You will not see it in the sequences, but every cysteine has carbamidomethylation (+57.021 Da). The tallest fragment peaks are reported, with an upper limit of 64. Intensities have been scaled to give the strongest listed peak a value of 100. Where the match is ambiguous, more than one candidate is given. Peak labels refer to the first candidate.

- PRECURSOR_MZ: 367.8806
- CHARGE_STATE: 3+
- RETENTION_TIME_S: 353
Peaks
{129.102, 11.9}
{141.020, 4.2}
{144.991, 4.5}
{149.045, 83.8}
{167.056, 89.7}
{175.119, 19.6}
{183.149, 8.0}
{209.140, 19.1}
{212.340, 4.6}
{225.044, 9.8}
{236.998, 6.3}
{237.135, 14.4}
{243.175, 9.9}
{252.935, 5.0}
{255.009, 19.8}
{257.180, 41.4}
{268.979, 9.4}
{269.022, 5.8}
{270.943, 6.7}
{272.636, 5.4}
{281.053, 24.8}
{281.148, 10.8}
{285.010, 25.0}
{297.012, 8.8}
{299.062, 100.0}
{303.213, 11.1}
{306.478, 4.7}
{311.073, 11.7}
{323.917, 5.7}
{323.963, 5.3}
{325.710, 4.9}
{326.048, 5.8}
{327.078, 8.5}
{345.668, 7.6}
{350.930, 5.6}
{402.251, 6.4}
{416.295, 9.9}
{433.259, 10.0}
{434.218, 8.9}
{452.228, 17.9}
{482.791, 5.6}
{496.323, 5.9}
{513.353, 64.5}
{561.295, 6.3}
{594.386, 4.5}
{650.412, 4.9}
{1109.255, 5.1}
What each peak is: 175.12 [y1], 209.14 [a2], 237.14 [b2], 257.18 [y4^2], 303.21 [y2], 325.71 [y5^2], 416.30 [y3], 433.26 [y7^2], 434.22 [b4-H2O], 452.23 [b4], 482.79 [y8^2], 496.32 [y4-NH3], 513.35 [y4], 650.41 [y5]
Matches:
#1 HVSQHPIKR (confidence 0.99)
Elemental formula: C48H80N18O12
Calculated mass: 1100.6203 Da
Bonds covered: 7 of 8
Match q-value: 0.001
Measured neutral mass: 1100.620 Da
Residues whose order the peaks leave open: S3-Q4

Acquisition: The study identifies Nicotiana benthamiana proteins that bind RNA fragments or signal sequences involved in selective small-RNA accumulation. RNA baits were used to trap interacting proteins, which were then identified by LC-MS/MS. Conditions of this sample: organism: Nicotiana benthamiana. The digestion used trypsin. Spectra from Orbitrap Exploris 480, fragmentation method HCD.